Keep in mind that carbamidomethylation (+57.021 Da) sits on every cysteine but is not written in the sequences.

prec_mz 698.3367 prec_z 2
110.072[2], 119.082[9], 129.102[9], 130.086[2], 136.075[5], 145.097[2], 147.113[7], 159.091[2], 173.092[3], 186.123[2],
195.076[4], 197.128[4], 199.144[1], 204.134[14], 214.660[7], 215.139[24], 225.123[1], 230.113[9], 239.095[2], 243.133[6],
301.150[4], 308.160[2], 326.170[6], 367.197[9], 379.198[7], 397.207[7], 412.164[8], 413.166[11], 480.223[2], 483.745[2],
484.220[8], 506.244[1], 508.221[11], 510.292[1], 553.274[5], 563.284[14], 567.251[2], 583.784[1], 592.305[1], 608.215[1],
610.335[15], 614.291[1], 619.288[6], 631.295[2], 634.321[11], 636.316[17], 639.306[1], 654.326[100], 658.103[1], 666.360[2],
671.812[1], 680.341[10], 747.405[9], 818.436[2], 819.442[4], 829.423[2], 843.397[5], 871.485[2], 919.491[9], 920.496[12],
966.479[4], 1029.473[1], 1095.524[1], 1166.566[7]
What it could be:
1. TQAEHYLWYGK [99%]
Mods: none
Mass error: -2.2 ppm
Share of listed intensity explained: 24%
Bond coverage: 9 of 10
Residues whose order the peaks leave open: T1-Q2
Peaks accounted for:
204.134: y2
413.166: b4-17
230.113: b2
129.102: y1-18
367.197: y3
147.113: y1
1166.566: y9
553.274: y4
136.075: imm Y
843.397: b7
966.479: y7
301.150: b3
829.423: y6
130.086: y1-17
110.072: imm H
159.091: imm W
567.251: b5
483.745: y7^2+
186.123: y2-18
666.360: y5
1029.473: b8
583.784: y9^2+
1095.524: y8
639.306: y10-17^2+

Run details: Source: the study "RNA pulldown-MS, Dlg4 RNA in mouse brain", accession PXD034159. Sample source (organism): Mus musculus. Sample details: material: brain lysate; extract: RNA pulldown eluate (biotin elution). The proteins underwent trypsin digestion. MS instrument: Q Exactive HF.